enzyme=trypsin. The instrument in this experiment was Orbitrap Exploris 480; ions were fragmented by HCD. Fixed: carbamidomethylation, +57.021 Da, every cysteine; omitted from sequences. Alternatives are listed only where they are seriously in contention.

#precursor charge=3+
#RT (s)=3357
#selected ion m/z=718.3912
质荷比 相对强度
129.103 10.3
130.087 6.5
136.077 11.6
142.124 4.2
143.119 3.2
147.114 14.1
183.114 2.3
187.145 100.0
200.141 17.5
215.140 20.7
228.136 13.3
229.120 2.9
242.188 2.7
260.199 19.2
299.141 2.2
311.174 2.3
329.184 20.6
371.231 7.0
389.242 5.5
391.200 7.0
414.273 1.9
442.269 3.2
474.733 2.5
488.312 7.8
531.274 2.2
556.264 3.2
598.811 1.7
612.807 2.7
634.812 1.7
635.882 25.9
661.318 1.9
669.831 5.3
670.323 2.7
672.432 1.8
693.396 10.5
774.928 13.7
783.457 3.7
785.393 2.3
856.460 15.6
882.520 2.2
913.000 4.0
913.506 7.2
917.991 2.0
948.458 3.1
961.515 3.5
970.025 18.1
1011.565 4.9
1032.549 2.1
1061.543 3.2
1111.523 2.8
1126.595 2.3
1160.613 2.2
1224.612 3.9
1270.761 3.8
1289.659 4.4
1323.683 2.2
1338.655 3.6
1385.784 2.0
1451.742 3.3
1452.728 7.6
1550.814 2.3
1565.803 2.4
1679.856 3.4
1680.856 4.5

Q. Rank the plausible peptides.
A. TINLYYN[Deamidated]NRTVQAIVELK, 95%

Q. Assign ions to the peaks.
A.
y1-H2O 129.103
y1-NH3 130.087
imm. Y 136.077
y1 147.114
a2 187.145
int IN-CO 200.141
b2 215.140
int IN 228.136
int VE 229.120
y2-H2O 242.188
y2 260.199
b3-H2O 311.174
b3 329.184
y3-H2O 371.231
y3 389.242
int NLY 391.200
a4 414.273
b4 442.269
y4 488.312
y11++ 635.882
y6 672.432
y12++ 693.396
y13++ 774.928
y14++ 856.460
y15++ 913.000
y15++ iso1 913.506
y16-NH3++ 961.515
y16++ 970.025
y11 1270.761
y12 1385.784

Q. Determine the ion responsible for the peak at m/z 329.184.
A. m/z 329.184 is due to b3, that is, the first 3 residues (TIN), charge 1+.

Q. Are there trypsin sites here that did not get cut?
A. Missed cleavage count: 1; located after R9.

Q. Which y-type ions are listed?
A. y1, y2, y3, y4, y6, y11, y12, y13, y14, y15 and y16.

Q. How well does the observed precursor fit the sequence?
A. From the calculated m/z, 718.3915, an error of -0.5 ppm follows.